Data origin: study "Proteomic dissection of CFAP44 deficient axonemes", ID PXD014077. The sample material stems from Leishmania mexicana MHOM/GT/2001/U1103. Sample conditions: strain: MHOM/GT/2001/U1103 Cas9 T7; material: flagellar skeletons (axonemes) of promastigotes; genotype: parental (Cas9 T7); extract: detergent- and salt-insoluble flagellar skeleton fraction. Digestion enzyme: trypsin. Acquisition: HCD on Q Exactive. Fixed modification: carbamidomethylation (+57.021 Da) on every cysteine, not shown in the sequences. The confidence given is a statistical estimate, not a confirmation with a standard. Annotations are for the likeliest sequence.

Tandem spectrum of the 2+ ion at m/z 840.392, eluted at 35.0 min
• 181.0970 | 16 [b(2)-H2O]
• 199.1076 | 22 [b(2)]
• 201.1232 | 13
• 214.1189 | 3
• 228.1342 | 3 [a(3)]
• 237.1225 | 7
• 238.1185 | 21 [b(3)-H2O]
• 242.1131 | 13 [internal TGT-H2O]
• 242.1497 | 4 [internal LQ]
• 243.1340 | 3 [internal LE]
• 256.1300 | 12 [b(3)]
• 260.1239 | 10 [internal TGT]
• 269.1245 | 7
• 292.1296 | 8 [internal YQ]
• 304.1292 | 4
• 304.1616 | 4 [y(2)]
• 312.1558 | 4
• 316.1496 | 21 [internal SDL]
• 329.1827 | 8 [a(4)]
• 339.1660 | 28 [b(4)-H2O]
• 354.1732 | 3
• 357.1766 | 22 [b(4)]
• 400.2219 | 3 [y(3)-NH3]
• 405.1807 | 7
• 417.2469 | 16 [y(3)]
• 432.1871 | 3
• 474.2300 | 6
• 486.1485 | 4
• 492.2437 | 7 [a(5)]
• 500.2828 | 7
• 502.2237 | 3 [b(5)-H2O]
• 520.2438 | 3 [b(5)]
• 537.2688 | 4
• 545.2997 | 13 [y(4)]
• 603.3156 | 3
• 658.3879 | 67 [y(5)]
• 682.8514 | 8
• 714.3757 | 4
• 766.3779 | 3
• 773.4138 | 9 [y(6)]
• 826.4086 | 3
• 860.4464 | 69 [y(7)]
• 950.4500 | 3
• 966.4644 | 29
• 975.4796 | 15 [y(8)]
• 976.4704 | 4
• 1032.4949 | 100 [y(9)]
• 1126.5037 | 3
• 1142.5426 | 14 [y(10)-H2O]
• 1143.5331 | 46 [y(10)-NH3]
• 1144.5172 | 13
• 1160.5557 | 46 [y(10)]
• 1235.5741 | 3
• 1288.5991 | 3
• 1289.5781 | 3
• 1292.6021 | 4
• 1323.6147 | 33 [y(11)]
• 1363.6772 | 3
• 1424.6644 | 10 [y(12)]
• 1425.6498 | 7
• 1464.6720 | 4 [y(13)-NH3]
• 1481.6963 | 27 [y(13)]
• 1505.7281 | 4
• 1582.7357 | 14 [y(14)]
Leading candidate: PTGTYQGDSDLQLER
Match confidence: 99%
Not ruled out: none
PTMs: none
Explained intensity: 80%
Bond coverage: 13 of 14
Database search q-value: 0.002